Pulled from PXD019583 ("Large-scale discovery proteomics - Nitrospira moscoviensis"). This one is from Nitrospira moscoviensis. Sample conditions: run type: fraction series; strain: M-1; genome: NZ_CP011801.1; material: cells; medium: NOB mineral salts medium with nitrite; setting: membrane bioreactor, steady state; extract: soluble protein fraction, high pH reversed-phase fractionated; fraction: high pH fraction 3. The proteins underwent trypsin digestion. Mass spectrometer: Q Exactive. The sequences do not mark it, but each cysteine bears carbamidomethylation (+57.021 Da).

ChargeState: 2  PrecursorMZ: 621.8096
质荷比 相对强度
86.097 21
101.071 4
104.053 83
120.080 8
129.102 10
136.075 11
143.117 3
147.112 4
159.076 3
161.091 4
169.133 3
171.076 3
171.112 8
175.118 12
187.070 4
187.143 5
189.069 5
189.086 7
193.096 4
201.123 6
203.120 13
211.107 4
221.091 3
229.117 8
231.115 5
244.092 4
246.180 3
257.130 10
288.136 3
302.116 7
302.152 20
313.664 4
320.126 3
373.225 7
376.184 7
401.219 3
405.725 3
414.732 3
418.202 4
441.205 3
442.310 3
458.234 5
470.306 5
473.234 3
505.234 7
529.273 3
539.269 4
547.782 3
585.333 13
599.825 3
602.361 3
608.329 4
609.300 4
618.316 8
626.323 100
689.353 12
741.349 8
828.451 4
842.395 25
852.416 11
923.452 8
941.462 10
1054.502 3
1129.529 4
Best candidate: LGMVTDPAGPER
Confidence in the match: very strong
Not ruled out: n/a
Modified residues: none
Elemental formula: C52H87N15O18S
Theoretical neutral mass: 1241.6074 Da
Precursor mass error: -2.2 ppm
Share of listed intensity explained: 64%
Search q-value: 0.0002
From protein: Biopolymer transport protein ExbD (exbD, A0A0K2GGM3)
Protein's organism: Nitrospira moscoviensis
Labelled peaks:
m/z 175.12: y1
m/z 458.23: y4
m/z 529.27: y5
m/z 626.32: y6
m/z 313.66: y6^2
m/z 741.35: y7
m/z 941.46: y9
m/z 1129.53: y11
m/z 171.11: b2
m/z 302.15: b3
m/z 401.22: b4
m/z 842.40: b9
m/z 441.21: y4-NH3
m/z 609.30: y6-NH3
m/z 923.45: y9-H2O
m/z 1054.50: y10-H2O
m/z 143.12: a2
m/z 373.23: a4
m/z 189.07: int. GM
m/z 201.12: int. VT
m/z 203.12: int. MV-CO
m/z 231.12: int. MV
m/z 288.14: int. GMV
m/z 86.10: immonium L/I
m/z 104.05: immonium M